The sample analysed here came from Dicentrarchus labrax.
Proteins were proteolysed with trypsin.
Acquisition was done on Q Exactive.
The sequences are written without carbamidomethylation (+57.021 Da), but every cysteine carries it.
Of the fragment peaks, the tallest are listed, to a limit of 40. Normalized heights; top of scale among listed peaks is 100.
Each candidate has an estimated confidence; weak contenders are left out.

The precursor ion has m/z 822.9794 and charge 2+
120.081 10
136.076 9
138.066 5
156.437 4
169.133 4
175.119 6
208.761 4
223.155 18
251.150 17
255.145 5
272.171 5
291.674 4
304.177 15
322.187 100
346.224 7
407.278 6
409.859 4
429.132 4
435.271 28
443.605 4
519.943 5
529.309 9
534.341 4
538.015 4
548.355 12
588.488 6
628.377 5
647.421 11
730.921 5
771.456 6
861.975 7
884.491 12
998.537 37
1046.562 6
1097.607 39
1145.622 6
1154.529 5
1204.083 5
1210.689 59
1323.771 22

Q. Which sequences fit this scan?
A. ALHILVNNAAVSGLPR [very strong]

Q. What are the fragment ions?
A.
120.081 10 unknown
136.076 9 unknown
138.066 5 unknown
156.437 4 unknown
169.133 4 unknown
175.119 6 y_1
208.761 4 unknown
223.155 18 int. LH-CO
251.150 17 int. LH
255.145 5 y_2-NH3
272.171 5 y_2
291.674 4 unknown
304.177 15 b_3-H2O
322.187 100 b_3
346.224 7 unknown
407.278 6 a_4
409.859 4 unknown
429.132 4 unknown
435.271 28 b_4
443.605 4 unknown
519.943 5 unknown
529.309 9 y_5
534.341 4 unknown
538.015 4 unknown
548.355 12 b_5
588.488 6 unknown
628.377 5 y_6
647.421 11 b_6
730.921 5 y_14(2+)
771.456 6 unknown
861.975 7 unknown
884.491 12 y_9
998.537 37 y_10
1046.562 6 unknown
1097.607 39 y_11
1145.622 6 unknown
1154.529 5 unknown
1204.083 5 unknown
1210.689 59 y_12
1323.771 22 y_13

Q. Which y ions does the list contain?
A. y1, y2, y5, y6, y9, y10, y11, y12, y13 and y14.

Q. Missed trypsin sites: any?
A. The peptide contains none.